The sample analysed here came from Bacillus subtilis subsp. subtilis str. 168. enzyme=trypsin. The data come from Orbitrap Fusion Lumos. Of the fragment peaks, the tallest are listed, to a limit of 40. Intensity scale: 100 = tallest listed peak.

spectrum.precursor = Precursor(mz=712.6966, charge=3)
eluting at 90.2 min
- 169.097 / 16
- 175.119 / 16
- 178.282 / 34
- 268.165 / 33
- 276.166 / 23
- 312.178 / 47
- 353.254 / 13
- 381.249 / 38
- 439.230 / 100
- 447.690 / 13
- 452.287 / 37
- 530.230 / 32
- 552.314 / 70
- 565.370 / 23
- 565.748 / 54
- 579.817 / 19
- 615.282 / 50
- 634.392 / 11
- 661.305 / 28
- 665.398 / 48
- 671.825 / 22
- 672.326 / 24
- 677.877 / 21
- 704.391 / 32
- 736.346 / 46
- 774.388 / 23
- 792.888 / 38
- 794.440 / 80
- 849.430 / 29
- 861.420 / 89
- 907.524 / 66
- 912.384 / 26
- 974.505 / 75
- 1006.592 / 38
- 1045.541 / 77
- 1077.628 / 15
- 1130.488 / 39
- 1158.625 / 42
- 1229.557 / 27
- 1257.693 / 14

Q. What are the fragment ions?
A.
| m/z | ion |
|---|---|
| 175.12 | y1 |
| 276.17 | y2 |
| 439.23 | y3 |
| 552.31 | y4 |
| 665.40 | y5 |
| 794.44 | y6 |
| 907.52 | y7 |
| 1006.59 | y8 |
| 1077.63 | y9 |
| 912.38 | b8 |
| 530.23 | b9++ |
| 1130.49 | b10 |
| 565.75 | b10++ |
| 1229.56 | b11 |
| 615.28 | b11++ |
| 671.83 | b12++ |
| 736.35 | b13++ |
| 792.89 | b14++ |
| 849.43 | b15++ |
| 447.69 | b8-H2O++ |
| 672.33 | b12++ 13C |

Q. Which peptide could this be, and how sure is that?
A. EHGFNPTEFAVLELLYTR, probability 0.99

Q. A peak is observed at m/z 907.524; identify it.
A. Assignment for m/z 907.524: y7, i.e. the last 7 residues (LELLYTR), charge 1+.

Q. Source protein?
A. Uncharacterized HTH-type transcriptional regulator YkoM (ykoM, O34949), residues 38 to 55.

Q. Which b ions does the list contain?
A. b8, b9, b10, b11, b12, b13, b14 and b15.